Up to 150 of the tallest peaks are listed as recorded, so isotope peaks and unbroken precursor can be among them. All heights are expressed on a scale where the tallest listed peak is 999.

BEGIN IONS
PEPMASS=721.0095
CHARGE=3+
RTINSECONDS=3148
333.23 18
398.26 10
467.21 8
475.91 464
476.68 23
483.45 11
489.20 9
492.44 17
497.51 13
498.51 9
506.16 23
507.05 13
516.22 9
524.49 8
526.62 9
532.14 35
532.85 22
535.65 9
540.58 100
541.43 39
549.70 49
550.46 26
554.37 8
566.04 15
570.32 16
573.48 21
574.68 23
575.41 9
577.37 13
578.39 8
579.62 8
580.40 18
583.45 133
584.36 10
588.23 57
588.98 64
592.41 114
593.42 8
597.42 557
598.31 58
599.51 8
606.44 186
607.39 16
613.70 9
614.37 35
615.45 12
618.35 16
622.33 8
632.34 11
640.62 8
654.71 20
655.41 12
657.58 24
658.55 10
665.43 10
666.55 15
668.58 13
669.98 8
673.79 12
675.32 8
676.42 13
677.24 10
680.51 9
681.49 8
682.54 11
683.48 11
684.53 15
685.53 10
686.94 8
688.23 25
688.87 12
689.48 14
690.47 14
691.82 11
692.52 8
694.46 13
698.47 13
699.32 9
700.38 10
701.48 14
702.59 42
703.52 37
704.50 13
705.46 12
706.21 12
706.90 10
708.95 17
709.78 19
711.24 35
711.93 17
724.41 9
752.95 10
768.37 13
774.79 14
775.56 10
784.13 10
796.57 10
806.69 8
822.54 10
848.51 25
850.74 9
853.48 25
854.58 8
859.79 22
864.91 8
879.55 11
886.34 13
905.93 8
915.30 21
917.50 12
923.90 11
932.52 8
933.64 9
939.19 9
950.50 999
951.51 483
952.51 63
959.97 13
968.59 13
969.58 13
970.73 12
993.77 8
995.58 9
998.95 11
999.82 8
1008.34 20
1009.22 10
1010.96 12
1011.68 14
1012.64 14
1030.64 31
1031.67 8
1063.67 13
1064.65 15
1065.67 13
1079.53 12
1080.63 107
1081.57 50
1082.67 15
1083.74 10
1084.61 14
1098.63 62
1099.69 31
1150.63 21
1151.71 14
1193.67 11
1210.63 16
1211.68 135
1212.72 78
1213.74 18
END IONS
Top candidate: NKQ[Deamidated]ELSFYSIPEFDEWK [0.65]; N[Deamidated]KQELSFYSIPEFDEWK [0.30]
Same sequence; the site is what is uncertain.
Protein's organism: Homo sapiens | Neutral mass: 2160.007 Da
Identified fragments, assuming the first:
475.91 → y(7)++
597.42 → b(10)-H2O++ or b(5)-NH3
606.44 → b(10)++
614.37 → b(5)
615.45 → b(5) isotope
657.58 → y(10)++
848.51 → b(7)
853.48 → y(6)
854.58 → y(6) isotope
950.50 → y(7)
951.51 → y(7) isotope
1080.63 → b(9)-H2O
1098.63 → b(9)
1099.69 → b(9) isotope
1150.63 → y(9)
1151.71 → y(9) isotope
1211.68 → b(10)
1212.72 → b(10) isotope

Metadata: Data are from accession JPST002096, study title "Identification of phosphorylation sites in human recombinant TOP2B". Source species: Homo sapiens. Conditions of this sample: strain: HEK293 (protein source); material: recombinant deubiquitinated TOP2B protein, gel band; treatment: none (ERK storage buffer); method: nano C18 LC-MS/MS, LTQ-Orbitrap Velos Pro, CID top-10. Peptides were produced with trypsin as the protease. Fragmentation: CID. Fragment masses are of low resolution, good to about 0.5 m/z.